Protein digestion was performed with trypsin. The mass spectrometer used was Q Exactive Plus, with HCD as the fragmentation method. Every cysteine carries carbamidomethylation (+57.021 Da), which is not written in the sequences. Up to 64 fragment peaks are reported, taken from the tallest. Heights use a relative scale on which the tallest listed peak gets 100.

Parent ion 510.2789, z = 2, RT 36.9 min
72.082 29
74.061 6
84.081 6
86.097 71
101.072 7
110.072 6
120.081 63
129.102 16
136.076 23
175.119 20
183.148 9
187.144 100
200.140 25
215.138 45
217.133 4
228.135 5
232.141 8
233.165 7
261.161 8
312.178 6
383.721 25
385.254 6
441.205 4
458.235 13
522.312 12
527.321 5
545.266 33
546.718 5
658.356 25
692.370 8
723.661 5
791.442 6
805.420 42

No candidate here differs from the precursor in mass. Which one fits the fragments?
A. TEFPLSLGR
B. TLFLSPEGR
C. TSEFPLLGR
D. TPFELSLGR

TLFLSPEGR, candidate B. Totals of matched b and y ions: 2 for A, 7 for B, 2 for C and 2 for D.

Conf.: 99%
Interpreted peaks: y1 +R = 175.119, y2 +G = 232.141, y4 +PE = 458.235, y5 +S = 545.266, y6 +L = 658.356, y7 +F = 805.420, b2 +TL = 215.138, y4-NH3 = 441.205, a1 = 74.061, a2 = 187.144, LF-CO internal = 233.165, LF internal = 261.161, imm. L/I = 86.097, imm. F = 120.081